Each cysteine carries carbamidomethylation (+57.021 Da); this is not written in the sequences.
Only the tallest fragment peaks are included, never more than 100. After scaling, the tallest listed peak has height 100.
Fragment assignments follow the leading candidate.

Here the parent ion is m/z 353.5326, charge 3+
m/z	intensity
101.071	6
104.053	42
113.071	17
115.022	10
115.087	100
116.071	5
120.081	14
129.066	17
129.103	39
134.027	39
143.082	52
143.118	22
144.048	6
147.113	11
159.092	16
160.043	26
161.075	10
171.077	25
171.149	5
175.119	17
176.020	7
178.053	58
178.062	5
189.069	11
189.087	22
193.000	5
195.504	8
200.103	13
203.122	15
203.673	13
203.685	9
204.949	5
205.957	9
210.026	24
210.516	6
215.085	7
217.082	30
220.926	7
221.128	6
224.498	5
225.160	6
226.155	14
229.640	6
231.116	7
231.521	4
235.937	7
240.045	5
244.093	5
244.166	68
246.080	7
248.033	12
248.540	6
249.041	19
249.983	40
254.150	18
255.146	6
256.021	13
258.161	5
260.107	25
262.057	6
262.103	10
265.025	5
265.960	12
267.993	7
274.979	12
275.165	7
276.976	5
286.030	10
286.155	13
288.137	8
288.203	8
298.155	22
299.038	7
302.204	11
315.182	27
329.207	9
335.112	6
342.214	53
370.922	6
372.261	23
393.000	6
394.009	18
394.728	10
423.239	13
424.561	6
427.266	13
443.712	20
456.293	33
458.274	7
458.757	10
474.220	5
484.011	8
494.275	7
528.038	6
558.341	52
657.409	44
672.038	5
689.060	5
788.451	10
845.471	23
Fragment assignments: 147.113: y1; 244.166: y2; 372.261: y3; 558.341: y4; 657.409: y5; 329.207: y5 2+; 788.451: y6; 394.728: y6 2+; 845.471: y7; 423.239: y7 2+; 458.757: y8 2+; 494.275: y9 2+; 143.082: b2; 129.103: y1-H2O; 226.155: y2-H2O; 115.087: a2; 200.103: int(AAG); 260.107: int(AGM); 288.137: int(GMV); 474.220: int(GMVW); 104.053: imm(M); 159.092: imm(W)
Likeliest peptide: AAAGMVWKPK (very strong)
Modifications: none
Calculated mass: 1057.5743 Da
Bond coverage: 9 of 9
From protein: Deoxynucleotidyltransferase terminal-interacting protein 1 (DNTTIP1, Q9H147)
Residues whose order the peaks leave open: none

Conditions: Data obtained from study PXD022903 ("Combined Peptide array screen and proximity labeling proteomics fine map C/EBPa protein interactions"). The sample under study is from Homo sapiens. Sample conditions: strain: NB4; material: cells; extract: neutravidin pulldown of biotinylated proteins; method: BioID, label-free DDA, Q Exactive HF-X. Proteolytic enzyme: trypsin. The data were collected using HCD fragmentation.